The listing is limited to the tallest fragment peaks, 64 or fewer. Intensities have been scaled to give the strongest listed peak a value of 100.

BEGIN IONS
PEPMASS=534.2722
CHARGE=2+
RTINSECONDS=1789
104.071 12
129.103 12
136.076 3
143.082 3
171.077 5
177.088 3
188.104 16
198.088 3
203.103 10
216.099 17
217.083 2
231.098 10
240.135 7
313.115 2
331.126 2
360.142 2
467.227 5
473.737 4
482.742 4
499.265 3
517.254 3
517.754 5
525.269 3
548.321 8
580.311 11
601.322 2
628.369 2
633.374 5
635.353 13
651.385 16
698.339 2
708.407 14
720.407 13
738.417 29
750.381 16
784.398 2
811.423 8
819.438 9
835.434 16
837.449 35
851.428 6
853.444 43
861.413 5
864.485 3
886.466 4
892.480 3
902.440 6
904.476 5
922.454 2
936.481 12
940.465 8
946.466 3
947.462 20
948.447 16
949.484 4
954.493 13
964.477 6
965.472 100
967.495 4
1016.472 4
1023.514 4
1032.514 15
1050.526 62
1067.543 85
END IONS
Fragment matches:
467.227: y3 +REY
580.311: y4 +I
708.407: y5 +K
837.449: y6 +E
231.098: b2 +TE
360.142: b3 +E
601.322: b5 +KI
886.466: b7 +RE
819.438: y6-H2O
203.103: a2
525.269: precursor-H2O++
1067.543: precursor
136.076: immonium Y
Likeliest peptide: TEEKIREY [probable, 90%]
Calculated mass: 1066.5295 Da
Explained intensity: 25%
Cleavages seen: 5 of 7
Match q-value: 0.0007
Measured neutral mass: 1066.530 Da
Order not shown by the fragments: T1-E2, R6-E7
Probable second peptide in the scan: KELEKTYSA, charge 2, m/z 534.78; its peaks: y2 177.088, b5 628.369, y6 698.339, y7 811.423, b7 892.480, y8 940.465

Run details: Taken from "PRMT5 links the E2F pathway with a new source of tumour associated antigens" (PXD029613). Sample from Homo sapiens. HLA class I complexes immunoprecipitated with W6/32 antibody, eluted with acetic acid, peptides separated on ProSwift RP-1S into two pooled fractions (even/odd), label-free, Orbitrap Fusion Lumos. Conditions of this sample: strain: HCT116; material: colon cancer cells. The spectra come from peptides that were not subjected to protease digestion. Spectra were acquired on Orbitrap Fusion Lumos.